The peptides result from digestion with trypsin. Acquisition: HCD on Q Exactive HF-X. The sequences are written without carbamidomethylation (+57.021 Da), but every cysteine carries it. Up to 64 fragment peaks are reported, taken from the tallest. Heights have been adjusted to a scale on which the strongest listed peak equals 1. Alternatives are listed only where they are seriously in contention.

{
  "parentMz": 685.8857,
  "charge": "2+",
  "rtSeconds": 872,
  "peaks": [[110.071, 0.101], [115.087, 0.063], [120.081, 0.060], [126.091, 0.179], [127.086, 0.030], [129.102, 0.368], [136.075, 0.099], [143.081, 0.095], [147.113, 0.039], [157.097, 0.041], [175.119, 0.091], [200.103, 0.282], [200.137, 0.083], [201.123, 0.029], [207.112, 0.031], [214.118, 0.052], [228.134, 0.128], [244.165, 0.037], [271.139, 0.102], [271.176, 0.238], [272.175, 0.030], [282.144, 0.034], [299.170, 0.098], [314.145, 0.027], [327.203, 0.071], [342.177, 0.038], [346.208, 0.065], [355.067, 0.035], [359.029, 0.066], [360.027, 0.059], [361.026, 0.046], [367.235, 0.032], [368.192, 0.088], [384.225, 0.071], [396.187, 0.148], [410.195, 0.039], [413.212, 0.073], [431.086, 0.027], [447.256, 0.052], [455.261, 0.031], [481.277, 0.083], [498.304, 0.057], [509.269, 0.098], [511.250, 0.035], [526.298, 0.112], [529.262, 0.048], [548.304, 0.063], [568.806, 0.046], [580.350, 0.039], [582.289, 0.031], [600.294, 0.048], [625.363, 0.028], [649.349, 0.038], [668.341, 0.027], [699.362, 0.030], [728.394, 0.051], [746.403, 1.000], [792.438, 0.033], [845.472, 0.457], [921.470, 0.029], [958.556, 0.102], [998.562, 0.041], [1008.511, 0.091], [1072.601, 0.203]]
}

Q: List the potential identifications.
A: {"AAGVNIVPTTTGAAK": "99%"}

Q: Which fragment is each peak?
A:
ion	m/z
a2	115.087
y1-18	129.102
b2	143.081
y1	147.113
internal-GV	157.097
b3	200.103
y2-18	200.137
y2-17	201.123
internal-VN	214.118
internal-NI	228.134
internal-GVN	271.139
y3-18	271.176
b4	299.170
internal-VNI	327.203
internal-AGVN	342.177
y4	346.208
internal-GVNI	384.225
b5-17	396.187
b5	413.212
y5	447.256
a6	498.304
b6-17	509.269
b6	526.298
internal-PTTTGA	529.262
y6	548.304
b7	625.363
y7	649.349
y8-18	728.394
y8	746.403
y9	845.472
y10	958.556
y11	1072.601

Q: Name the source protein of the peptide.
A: Glyceraldehyde-3-phosphate dehydrogenase (gap2, Q93J08), residues 200 to 214.

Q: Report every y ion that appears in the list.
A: y1, y4, y5, y6, y7, y8, y9, y10 and y11.